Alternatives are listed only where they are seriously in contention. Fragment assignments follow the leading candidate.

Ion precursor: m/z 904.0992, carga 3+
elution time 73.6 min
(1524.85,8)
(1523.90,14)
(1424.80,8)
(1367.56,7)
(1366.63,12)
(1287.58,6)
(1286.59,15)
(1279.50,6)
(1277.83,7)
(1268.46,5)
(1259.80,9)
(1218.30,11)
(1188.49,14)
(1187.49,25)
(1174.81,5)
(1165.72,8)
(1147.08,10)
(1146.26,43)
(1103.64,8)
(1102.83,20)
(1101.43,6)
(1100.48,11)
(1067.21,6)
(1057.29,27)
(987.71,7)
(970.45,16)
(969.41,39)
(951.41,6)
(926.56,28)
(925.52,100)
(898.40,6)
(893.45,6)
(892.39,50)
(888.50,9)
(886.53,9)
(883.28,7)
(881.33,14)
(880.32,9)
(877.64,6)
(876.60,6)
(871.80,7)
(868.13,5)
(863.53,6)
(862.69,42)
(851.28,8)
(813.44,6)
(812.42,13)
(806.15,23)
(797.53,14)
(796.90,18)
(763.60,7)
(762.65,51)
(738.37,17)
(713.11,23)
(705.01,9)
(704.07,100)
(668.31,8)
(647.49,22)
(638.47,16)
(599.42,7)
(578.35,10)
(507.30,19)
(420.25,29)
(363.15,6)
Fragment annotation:
- y(3)+, 363.15
- y(4)+, 420.25
- y(5)+, 507.30
- y(6)+, 578.35
- b(11)-H2O++, 704.07
- b(11)++, 713.11
- y(7)+, 738.37
- b(12)++, 762.65
- b(13)-H2O++, 796.90
- b(13)++, 806.15
- b(5)+, 812.42
- b(5)+ M+1, 813.44
- b(14)-H2O++, 862.69
- y(8)-H2O+, 880.32
- y(8)-NH3+, 881.33
- y(8)+, 898.40
- b(6)+, 925.52
- b(6)+ M+1, 926.56
- y(9)-H2O+, 951.41
- y(9)+, 969.41
- y(9)+ M+1, 970.45
- b(17)++, 1067.21
- y(10)+, 1100.48
- y(10)+ M+1, 1101.43
- b(18)++, 1102.83
- b(19)++, 1146.26
- b(20)-H2O++, 1165.72
- b(20)++, 1174.81
- y(11)+, 1187.49
- y(11)+ M+1, 1188.49
- b(21)++, 1218.30
- b(22)-H2O++, 1259.80
- y(12)+, 1286.59
- y(12)+ M+1, 1287.58
- b(11)+, 1424.80
- b(12)+, 1523.90
- b(12)+ M+1, 1524.85
Possible peptides:
1) [TMTpro]-SAYDALPSTTIVSMAC[Carbamidomethyl]C[Carbamidomethyl]ASGSTR | near certain, 99%
Calculated monoisotopic mass: 2709.2733 Da
Precursor mass error: +0.9 ppm
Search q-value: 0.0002
Species: Homo sapiens
Precursor neutral mass: 2709.276 Da

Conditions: Material from Homo sapiens was analysed. The sample: material: retina (macular punch inferior to fovea); mixed in multiplex: post-mortem interval 12 h and 18 h, 7 donors; fraction: high pH fraction 29% acetonitrile. Protein cleavage by trypsin. How were the spectra acquired? On Orbitrap Eclipse, using CID. Fragment masses are of low resolution, good to about 0.5 m/z.